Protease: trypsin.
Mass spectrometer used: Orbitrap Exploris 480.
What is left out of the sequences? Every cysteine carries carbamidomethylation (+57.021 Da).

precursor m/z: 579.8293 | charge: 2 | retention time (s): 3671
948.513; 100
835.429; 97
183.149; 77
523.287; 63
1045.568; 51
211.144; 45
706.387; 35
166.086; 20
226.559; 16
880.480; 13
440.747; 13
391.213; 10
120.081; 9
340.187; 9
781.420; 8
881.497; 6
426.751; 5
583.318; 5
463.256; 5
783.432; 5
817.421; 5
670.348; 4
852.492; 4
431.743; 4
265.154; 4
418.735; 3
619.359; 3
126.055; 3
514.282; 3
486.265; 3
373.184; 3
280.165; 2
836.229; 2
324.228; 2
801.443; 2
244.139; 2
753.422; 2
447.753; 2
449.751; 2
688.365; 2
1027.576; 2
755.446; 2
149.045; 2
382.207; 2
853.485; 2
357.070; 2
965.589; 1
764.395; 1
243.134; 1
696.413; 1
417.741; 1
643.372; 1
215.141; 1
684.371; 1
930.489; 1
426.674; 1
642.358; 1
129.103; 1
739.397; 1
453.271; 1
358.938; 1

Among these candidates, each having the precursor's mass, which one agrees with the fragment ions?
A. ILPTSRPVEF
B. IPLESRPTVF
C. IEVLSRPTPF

(B)

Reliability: confident, 99%
Fragment assignments: F immonium = 120.081, y1 = 166.086, a2 = 183.149, b2 = 211.144, int LE-CO = 215.141, int LE = 243.134, int SR = 244.139, y2 = 265.154, b3 = 324.228, int PLE = 340.187, int ESR = 373.184, b8^2 = 447.753, b4 = 453.271, y4 = 463.256, int LESR = 486.265, y9-H2O^2 = 514.282, y9^2 = 523.287, int PLESR = 583.318, y5 = 619.359, y6 = 706.387, y7-H2O = 817.421, y7 = 835.429, y8 = 948.513, y9 = 1045.568